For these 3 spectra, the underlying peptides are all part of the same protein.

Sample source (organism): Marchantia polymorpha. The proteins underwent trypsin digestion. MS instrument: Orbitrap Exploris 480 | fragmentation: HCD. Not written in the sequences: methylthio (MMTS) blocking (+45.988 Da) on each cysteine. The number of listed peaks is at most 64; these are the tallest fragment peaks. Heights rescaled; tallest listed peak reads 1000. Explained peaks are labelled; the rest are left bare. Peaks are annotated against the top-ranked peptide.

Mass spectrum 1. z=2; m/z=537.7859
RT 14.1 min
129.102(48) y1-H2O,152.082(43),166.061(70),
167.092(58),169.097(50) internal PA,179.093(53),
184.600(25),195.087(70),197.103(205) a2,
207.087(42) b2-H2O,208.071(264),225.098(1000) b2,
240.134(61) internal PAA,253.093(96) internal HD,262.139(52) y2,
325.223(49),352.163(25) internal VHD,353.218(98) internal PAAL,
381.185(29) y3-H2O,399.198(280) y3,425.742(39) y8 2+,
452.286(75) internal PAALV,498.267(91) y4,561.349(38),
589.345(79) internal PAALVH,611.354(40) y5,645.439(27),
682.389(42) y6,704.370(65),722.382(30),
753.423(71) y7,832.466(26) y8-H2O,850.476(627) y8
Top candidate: SHPAALVHDK (99%)

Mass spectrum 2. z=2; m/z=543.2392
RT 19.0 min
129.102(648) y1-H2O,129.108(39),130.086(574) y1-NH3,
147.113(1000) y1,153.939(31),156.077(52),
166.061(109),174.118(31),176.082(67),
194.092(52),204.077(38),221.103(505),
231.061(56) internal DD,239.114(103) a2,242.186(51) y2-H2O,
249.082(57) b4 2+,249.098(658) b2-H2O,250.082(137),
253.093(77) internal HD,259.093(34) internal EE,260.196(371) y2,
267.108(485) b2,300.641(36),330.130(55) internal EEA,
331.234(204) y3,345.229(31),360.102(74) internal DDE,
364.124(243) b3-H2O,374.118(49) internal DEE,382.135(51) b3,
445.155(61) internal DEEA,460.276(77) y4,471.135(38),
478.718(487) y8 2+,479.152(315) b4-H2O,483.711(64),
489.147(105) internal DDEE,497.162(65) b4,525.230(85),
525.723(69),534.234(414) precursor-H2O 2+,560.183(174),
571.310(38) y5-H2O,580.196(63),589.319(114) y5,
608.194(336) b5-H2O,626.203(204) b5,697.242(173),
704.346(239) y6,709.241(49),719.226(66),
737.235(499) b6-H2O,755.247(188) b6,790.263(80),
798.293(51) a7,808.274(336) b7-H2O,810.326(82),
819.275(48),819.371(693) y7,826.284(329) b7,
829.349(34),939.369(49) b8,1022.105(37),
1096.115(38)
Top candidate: EHDDEEALK (99%)

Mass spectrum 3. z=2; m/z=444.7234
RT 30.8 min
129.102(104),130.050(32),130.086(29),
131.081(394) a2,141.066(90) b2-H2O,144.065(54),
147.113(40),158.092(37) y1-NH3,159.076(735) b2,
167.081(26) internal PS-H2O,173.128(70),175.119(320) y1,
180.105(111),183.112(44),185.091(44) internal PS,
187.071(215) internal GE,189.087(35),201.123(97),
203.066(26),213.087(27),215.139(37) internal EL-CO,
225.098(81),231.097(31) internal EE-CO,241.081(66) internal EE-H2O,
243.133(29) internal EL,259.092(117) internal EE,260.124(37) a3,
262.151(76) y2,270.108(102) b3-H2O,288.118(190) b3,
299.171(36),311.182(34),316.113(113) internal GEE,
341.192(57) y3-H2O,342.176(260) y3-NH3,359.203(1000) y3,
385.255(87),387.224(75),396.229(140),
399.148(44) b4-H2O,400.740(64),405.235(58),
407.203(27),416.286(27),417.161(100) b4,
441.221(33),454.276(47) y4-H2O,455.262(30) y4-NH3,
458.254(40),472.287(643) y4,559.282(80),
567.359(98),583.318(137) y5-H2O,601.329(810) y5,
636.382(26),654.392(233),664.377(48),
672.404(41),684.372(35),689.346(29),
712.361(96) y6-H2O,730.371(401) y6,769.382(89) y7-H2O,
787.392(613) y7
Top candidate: TGEELPSR (99%)

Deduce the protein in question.
ABC transporter domain-containing protein (AXG93_2121s1060, A0A176WCN8).

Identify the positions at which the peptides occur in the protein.
EHDDEEALK (40-48), SHPAALVHDK (496-505), TGEELPSR (809-816).

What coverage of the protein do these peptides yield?
Sequence coverage: 27/1486 residues, 2%.